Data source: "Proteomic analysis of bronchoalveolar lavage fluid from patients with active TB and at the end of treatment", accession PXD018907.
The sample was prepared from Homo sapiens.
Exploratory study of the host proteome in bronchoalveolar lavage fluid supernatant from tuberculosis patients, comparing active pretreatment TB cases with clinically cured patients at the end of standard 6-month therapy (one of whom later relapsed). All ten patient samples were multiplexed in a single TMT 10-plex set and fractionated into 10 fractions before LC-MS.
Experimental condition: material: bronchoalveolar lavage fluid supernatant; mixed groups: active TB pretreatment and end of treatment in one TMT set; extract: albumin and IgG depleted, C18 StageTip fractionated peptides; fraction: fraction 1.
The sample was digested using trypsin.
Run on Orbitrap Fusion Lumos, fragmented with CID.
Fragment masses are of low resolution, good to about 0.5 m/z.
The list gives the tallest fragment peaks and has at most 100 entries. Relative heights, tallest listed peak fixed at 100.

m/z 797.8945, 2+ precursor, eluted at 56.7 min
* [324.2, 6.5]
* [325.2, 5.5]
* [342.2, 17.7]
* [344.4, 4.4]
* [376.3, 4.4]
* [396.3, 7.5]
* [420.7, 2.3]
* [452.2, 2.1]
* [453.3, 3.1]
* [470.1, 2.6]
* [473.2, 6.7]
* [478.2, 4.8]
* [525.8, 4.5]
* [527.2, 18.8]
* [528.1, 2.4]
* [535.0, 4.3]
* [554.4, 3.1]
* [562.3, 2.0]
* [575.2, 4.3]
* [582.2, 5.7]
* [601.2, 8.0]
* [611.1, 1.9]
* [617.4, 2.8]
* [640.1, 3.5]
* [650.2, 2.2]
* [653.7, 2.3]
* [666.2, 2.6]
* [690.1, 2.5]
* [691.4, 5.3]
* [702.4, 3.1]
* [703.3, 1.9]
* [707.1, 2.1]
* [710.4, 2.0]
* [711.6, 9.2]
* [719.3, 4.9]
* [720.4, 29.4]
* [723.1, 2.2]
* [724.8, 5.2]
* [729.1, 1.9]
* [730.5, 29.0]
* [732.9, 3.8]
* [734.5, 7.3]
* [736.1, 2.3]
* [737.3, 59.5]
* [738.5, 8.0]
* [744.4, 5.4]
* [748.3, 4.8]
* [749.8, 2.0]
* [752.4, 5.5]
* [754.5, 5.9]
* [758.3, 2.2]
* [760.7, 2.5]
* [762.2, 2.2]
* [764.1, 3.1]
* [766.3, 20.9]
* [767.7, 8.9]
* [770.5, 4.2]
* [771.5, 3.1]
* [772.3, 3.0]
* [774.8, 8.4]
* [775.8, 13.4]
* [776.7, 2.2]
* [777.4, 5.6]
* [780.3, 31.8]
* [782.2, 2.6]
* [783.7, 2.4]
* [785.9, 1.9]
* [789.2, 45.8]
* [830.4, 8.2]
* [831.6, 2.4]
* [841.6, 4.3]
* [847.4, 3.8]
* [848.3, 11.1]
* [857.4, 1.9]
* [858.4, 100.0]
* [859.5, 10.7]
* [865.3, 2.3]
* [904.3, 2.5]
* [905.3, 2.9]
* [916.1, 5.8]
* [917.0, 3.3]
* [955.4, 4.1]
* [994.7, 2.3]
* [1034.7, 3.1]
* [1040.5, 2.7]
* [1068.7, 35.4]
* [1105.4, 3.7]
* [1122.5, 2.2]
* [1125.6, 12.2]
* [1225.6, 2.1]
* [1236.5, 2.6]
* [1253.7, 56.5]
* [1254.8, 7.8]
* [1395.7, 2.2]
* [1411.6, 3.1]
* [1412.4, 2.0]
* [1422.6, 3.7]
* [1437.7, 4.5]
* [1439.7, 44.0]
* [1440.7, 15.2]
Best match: [TMT6plex]-NEQEQPLGQWH, probability 0.99
Chemical formula: C67[13C]4H104N19[15N]O22
Cleavages seen: 9 of 10
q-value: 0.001
Precursor neutral mass: 1593.774 Da
Peak identities: 858.4 [b5], 737.3 [y6], 1253.7 [b9], 789.2 [precursor-18^2], 1439.7 [b10], 1068.7 [b7], 720.4 [y6-17], 730.5 [b4], 527.2 [y4], 342.2 [y2], 1440.7 [b10 isotope], 1125.6 [b8], 848.3 [y7-17], 859.5 [b5 isotope], 830.4 [a5], 738.5 [y6 isotope], 601.2 [b3], 1254.8 [b9 isotope], 473.2 [b2], 324.2 [y2-18], 955.4 [b6], 1422.6 [b10-17], 702.4 [a4], 1040.5 [a7], 1236.5 [b9-17], 528.1 [y4 isotope], 1122.5 [y9], 1225.6 [a9], 452.2 [y3-18]